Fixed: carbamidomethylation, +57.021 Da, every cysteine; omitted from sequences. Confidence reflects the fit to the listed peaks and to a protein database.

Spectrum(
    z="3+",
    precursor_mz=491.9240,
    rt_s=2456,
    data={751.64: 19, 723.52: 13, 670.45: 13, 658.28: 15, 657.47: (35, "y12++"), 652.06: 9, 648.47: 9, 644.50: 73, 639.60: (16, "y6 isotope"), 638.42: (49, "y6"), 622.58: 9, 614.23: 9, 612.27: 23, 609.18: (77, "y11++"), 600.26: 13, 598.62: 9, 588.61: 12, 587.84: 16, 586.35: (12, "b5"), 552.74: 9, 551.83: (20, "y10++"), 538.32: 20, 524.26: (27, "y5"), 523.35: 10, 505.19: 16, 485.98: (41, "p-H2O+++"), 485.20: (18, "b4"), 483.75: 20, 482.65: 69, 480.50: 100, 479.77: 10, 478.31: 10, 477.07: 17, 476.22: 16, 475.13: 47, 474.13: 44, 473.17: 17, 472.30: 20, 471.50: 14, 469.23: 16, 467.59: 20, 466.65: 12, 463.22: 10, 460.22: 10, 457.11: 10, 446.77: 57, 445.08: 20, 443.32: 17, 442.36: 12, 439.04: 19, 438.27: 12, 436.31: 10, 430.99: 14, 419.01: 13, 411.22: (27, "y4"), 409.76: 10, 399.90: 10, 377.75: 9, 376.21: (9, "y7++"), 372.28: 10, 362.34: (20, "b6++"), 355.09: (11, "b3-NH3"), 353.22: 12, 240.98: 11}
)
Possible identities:
1. CPNLTHLNLSGNK[+6.0201] (0.99)
Mods: a heavy SILAC label on K13; Chemical formula: C55[13C]6H102N20O20S; Error: +0.0 ppm; Cleavages seen: 9 of 12; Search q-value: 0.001; From protein: Acidic leucine-rich nuclear phosphoprotein 32 family member A (ANP32A, P39687); Protein's organism: Homo sapiens; Neutral mass: 1472.750 Da

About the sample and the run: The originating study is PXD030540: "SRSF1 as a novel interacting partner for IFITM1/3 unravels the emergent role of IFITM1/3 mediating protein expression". Species: Homo sapiens. Experimental condition: strain: SiHa; material: cell lysate streptavidin pull-down eluate; time: 24 h after transfection; extract: streptavidin affinity purification; silac mix: SBP-IFITM1 pull-down vs SBP-empty vector pull-down. Proteins were digested with trypsin. MS/MS on LTQ Orbitrap Elite, fragmentation by CID. Fragment m/z values are accurate only to about 0.5.